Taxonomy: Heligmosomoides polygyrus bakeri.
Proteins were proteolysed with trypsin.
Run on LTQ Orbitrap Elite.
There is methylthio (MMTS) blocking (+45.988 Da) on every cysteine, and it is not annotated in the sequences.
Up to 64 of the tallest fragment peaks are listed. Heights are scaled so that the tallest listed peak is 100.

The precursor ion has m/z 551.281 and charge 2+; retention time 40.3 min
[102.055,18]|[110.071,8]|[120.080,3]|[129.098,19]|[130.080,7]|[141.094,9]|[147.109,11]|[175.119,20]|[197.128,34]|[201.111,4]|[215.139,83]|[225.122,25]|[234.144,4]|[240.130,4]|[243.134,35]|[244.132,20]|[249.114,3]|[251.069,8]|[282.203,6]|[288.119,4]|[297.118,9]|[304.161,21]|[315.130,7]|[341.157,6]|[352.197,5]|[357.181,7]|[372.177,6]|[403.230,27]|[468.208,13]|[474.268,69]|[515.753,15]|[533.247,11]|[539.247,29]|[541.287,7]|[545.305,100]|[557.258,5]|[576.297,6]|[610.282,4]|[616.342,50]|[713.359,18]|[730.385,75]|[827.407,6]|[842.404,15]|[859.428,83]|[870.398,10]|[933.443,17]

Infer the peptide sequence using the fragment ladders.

Precursor (2+) at m/z 551.281: neutral mass 1100.547 Da.

y ladder, read from the C-terminal end, beginning with water plus a proton (19.018):
y1 175.119: +156.101 = R
y2 304.161: +129.042 = E
y3 403.230: +99.069 = V
y4 474.268: +71.038 = A
y5 545.305: +71.037 = A
y6 616.342: +71.037 = A
y7 730.385: +114.043 = N
y8 859.428: +129.043 = E
What is left from the last y ion to MH+: 242.13 = a mass that would fit E + L/I, or K + N

b ladder, read from the N-terminal end, beginning with a proton (1.007):
b2 243.134: +242.127 = a mass that would fit E + L/I, or K + N
b3 372.177: +129.043 = E
b5 557.258: +185.081 = a mass that would fit A + N, or G + Q

Partial sequence: <gap 242.127>ENAAAVER.

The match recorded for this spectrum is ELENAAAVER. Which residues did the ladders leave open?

242.127: EL, 242.127 by calculation
The peptide's calculated mass is 1100.546 Da.

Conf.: high, 99%
Fragment annotation: y5+ (545.31), a2+ (215.14), y8+ (859.43), y7+ (730.39), y4+ (474.27), y6+ (616.34), b2+ (243.13), b5-H2O+ (539.25), y3+ (403.23), b2-H2O+ (225.12), y2+ (304.16), y1+ (175.12), y7-NH3+ (713.36), a1+ (102.06), y8-NH3+ (842.40), b4-H2O+ (468.21), internal ENA-H2O (297.12), internal ENA (315.13), y7-NH3++ (357.18), b3+ (372.18), b5+ (557.26), b6-H2O+ (610.28)